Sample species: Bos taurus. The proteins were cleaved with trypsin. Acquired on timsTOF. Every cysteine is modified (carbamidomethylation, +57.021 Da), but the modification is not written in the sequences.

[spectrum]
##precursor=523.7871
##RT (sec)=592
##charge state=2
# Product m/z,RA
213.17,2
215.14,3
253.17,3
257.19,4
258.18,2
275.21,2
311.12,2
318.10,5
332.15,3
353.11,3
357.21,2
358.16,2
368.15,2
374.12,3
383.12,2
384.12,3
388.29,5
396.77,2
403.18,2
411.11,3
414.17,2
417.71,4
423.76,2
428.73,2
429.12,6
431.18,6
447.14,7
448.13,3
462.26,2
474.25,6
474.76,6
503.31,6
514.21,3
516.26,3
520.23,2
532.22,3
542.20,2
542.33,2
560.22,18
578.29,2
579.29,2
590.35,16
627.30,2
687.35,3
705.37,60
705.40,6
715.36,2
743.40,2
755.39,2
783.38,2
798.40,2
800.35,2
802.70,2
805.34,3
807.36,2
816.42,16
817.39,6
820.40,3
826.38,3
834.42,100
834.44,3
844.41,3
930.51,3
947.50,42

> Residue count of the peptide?
9 amino acid residues.

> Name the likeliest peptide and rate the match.
VLEDSDLKK
P(correct): 0.99

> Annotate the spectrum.
y7 834.42; y6 705.37; y8 947.50; y7-H2O 816.42; y5 590.35; internal-DSDL 431.18; y4 503.31; y7-NH3 817.39; y8^2 474.25; y3 388.29; y7^2 417.71; internal-DLK 357.21; y2-NH3 258.18; y2 275.21

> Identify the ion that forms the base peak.
m/z 834.42 is assigned as y7, that is, the last 7 residues (EDSDLKK), charge 1+.

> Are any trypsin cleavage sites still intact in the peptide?
1 left uncut: after K8.